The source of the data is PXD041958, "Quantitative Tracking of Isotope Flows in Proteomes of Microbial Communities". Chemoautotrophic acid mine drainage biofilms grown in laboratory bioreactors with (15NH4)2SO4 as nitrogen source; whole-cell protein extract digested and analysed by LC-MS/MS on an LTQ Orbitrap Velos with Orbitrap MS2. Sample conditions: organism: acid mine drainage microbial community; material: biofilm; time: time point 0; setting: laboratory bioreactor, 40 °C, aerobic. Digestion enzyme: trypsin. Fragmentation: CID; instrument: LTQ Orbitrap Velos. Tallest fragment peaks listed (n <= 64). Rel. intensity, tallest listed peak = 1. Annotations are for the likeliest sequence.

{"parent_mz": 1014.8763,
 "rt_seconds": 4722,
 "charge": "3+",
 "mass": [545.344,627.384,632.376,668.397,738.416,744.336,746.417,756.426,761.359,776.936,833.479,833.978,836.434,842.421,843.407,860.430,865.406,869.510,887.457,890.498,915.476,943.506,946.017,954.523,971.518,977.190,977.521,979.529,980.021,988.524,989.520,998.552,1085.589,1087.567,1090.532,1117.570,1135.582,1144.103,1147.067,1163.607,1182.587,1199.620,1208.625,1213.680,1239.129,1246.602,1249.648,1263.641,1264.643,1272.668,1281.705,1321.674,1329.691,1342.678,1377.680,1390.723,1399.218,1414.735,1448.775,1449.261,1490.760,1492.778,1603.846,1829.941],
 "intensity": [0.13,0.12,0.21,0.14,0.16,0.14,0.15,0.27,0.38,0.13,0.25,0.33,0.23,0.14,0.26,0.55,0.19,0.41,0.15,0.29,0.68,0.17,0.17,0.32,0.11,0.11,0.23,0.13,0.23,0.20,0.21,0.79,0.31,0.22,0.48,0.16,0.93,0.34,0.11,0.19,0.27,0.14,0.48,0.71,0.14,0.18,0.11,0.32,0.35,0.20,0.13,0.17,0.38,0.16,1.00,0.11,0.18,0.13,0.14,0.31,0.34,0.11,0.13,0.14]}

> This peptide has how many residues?
26 amino acid residues.

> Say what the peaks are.
545.344 (y4); 632.376 (y5 +S); 746.417 (y6 +N); 1135.582 (y9 +EPY); 1263.641 (y10 +Q); 1377.680 (y11 +N); 1490.760 (y12 +I); 1603.846 (y13 +L); 1829.941 (y15 +PE); 915.476 (y15^2); 979.529 (y16^2 +K); 1087.567 (y18^2 +ES); 1144.103 (y19^2 +L); 1208.625 (y20^2 +E); 1272.668 (y21^2 +K); 1329.691 (y22^2 +N); 1414.735 (y24^2 +AV); 943.506 (y24^3); 627.384 (b6); 756.426 (b7 +E); 869.510 (b8 +L); 998.552 (b9 +E); 1085.589 (b10 +S); 1213.680 (b11 +K); 776.936 (b14^2 +PEL); 833.479 (b15^2 +I); 890.498 (b16^2 +N); 954.523 (b17^2 +Q); 1249.648 (b22^2); 1342.678 (b23^2 +W); 1399.218 (b24^2 +L); 1448.775 (b25^2 +V); 988.524 (y8-18); 989.520 (y8-17); 1117.570 (y9-18); 1246.602 (y10-17); 1199.620 (y20-18^2); 738.416 (b7-18); 946.017 (b17-17^2); 1390.723 (b24-17^2); 761.359 (internal PYNSWL); 833.978 (b15^2 M+1); 1264.643 (y10 M+1)

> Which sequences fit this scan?
  ITAVNKELESKPELINQEPYNSWLVK, 99%